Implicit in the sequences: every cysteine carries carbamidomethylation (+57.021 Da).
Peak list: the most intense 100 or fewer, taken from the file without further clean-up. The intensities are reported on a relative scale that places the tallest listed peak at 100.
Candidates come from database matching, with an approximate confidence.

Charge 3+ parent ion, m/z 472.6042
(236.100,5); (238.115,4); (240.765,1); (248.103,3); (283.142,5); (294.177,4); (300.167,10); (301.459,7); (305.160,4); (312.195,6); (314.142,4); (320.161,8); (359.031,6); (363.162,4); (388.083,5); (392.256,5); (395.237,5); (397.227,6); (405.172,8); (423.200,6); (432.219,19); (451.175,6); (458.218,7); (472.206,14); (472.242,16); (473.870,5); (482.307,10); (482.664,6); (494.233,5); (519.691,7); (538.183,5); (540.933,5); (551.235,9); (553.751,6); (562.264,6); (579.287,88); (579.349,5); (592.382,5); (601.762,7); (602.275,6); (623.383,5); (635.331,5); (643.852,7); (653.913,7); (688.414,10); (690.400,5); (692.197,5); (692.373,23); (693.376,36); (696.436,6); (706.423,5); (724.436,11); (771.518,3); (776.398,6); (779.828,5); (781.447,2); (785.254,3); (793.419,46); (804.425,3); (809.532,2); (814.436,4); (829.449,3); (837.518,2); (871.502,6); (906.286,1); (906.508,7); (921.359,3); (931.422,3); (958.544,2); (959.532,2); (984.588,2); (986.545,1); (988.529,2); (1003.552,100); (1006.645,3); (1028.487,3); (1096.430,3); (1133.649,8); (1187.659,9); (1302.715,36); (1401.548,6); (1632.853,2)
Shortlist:
1) INGKPITIFQER: secure
Modifications: none
Mass error: -1.7 ppm
Matched intensity: 51%
Neutral mass: 1414.791 Da
Fragment ions: 300.167 -> int NGK | 312.195 -> b6++ | 395.237 -> b4-H2O+ | 432.219 -> y3+ | 562.264 -> y4-NH3+ | 579.287 -> y4+ | 623.383 -> b6+ | 692.373 -> y5+ | 696.436 -> a7+ | 706.423 -> b7-H2O+ | 724.436 -> b7+ | 776.398 -> y6-NH3+ | 793.419 -> y6+ | 837.518 -> b8+ | 906.508 -> y7+ | 984.588 -> b9+ | 1003.552 -> y8+ | 1302.715 -> y11+

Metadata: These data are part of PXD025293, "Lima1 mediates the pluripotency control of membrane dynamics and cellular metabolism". The sample derives from Mus musculus. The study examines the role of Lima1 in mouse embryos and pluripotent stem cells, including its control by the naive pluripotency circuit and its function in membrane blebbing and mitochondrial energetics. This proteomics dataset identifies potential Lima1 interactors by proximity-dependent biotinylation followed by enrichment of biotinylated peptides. Protein cleavage by trypsin. Which instrument? timsTOF Pro. Fragment m/z values are singly charged equivalents where a charge could be assigned, and as recorded otherwise.